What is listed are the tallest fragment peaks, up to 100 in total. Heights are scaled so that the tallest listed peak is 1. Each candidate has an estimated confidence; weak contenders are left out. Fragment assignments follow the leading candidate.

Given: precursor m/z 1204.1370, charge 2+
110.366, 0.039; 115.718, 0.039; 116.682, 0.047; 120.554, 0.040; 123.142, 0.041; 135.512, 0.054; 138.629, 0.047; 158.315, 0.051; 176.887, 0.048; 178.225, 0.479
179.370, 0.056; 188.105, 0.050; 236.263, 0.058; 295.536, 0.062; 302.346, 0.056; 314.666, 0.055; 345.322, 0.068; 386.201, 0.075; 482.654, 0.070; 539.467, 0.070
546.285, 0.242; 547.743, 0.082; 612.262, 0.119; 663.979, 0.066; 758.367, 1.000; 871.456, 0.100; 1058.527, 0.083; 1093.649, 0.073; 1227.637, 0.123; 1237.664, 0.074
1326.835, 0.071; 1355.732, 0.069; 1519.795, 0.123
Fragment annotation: 546.29 = y5 | 612.26 = internal PDGENV | 758.37 = y7 | 871.46 = y8 | 1227.64 = y11 | 1237.66 = b13 | 1355.73 = y12 | 1519.80 = b15-NH3
Match: VLGSGAFGTVYKGIWIPDGENVK
P(correct): 90%
Mods: none | Elemental formula: C112H171N27O32 | Monoisotopic mass: 2406.2583 Da | Error: +0.5 ppm | Source protein: Receptor tyrosine-protein kinase erbB-2 (ERBB2, P04626) | Residues: 725-747 | Taxon: Homo sapiens | Order not fixed by the main ion series: V1-Y11, I14-W15, P17-D18, G19-K23

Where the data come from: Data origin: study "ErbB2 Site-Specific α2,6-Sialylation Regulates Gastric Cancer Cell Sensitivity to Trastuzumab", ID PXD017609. The sample material stems from Homo sapiens. The sample: material: ErbB2 immunoprecipitate, gel band. enzyme=trypsin. Acquisition: HCD on Orbitrap Fusion.